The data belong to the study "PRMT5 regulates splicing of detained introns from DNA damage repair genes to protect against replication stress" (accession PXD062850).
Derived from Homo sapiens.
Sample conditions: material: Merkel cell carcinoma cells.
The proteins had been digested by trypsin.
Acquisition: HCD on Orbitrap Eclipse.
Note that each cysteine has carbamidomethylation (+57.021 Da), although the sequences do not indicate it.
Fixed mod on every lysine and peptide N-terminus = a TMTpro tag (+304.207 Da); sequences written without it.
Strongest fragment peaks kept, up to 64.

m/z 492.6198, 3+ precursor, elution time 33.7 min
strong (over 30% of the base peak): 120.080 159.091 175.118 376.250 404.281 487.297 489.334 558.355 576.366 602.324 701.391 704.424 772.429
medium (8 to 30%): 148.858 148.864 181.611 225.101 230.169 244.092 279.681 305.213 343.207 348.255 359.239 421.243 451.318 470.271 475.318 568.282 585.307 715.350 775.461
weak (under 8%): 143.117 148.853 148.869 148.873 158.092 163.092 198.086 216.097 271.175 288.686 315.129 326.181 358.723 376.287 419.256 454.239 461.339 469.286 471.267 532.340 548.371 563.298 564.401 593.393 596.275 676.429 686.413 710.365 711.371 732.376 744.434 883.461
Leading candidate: AISQAVDQALR
Certainty: 0.99
Elemental formula: C57[13C]7H111N17[15N]2O20 | Matched intensity: 63% | Bonds covered: 9 of 10 | Source protein: Alsin (ALS2, Q96Q42) | Position in protein: 999-1009
Peak annotations:
y1-NH3 158.092
y1 175.118
internal SQ-H2O 198.086
internal SQ 216.097
internal DQ 244.092
y2-NH3 271.175
cleaved tag 305.213
internal DQA 315.129
a1 348.255
y3 359.239
b1 376.250
a2 461.339
y4-H2O 469.286
y4-NH3 470.271
y4 487.297
b2 489.334
a3 548.371
b3-H2O 558.355
b3 576.366
y5 602.324
a4 676.429
b4-H2O 686.413
y6 701.391
b4 704.424
y7 772.429
b5 775.461
y8-NH3 883.461